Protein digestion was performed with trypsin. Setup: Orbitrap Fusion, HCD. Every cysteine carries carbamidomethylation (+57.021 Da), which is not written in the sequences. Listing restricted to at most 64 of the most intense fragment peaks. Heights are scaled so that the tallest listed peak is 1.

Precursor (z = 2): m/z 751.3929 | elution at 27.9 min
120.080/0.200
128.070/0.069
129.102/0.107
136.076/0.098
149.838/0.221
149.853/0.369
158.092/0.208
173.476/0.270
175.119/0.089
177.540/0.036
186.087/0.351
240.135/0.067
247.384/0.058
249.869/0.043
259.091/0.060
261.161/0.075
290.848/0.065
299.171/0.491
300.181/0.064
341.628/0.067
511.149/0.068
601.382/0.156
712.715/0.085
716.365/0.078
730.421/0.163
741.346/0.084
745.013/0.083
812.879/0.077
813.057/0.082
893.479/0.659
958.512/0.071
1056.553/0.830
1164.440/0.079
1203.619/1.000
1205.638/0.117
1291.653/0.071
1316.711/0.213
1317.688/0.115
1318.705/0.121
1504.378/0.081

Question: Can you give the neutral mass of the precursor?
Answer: 1500.771 Da, where the mass equals 2 times (m/z − 1.00728).

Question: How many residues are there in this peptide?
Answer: Length: 11 residues.

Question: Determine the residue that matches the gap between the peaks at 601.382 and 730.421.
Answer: Observed 129.039, residue mass 129.043, matched to glutamate (E).

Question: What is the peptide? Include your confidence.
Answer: NALFYYEK(gg)ALR [99%]

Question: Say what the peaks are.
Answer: {"175.119": "y1", "601.382": "y4", "730.421": "y5", "893.479": "y6", "1056.553": "y7", "1203.619": "y8", "1316.711": "y9", "186.087": "b2", "299.171": "b3", "158.092": "a2", "261.161": "internal LF", "120.080": "Imm-F", "136.076": "Imm-Y"}

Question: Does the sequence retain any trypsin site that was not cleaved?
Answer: The peptide contains none.

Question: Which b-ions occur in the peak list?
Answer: b2 and b3.